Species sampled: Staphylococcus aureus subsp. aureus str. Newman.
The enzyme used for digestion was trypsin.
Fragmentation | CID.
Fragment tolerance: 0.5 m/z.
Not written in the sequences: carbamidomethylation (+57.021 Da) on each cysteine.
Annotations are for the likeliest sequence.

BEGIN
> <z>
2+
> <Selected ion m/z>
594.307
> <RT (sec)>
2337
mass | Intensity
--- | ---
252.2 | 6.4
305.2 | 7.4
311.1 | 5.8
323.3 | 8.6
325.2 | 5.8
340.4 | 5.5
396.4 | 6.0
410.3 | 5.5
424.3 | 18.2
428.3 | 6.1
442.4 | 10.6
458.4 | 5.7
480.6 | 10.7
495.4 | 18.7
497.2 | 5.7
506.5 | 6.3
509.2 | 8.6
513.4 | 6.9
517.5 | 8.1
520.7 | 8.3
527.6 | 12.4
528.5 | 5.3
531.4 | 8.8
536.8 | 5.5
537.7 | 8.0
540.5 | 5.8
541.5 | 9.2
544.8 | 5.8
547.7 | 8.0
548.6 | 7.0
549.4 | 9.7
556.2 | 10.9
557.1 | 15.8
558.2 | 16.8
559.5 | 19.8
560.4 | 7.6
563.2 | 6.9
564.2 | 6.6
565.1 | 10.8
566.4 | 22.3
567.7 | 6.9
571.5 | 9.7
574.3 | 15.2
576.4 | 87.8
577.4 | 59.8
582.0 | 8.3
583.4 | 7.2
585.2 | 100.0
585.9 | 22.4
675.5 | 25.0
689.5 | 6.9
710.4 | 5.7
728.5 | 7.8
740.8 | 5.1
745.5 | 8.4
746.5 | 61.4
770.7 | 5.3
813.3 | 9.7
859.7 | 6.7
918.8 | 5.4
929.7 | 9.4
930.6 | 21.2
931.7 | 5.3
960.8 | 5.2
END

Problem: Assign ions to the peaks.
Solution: b5-H2O = 424.3; b5 = 442.4; b6-H2O = 495.4; b6 = 513.4; y5 = 574.3; p-H2O++ = 585.2; y6 = 675.5; b8-H2O = 710.4; y7 = 746.5

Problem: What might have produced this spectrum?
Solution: GAVTIATNM[Oxidation]AGR[Label:13C(6)15N(4)] (0.99)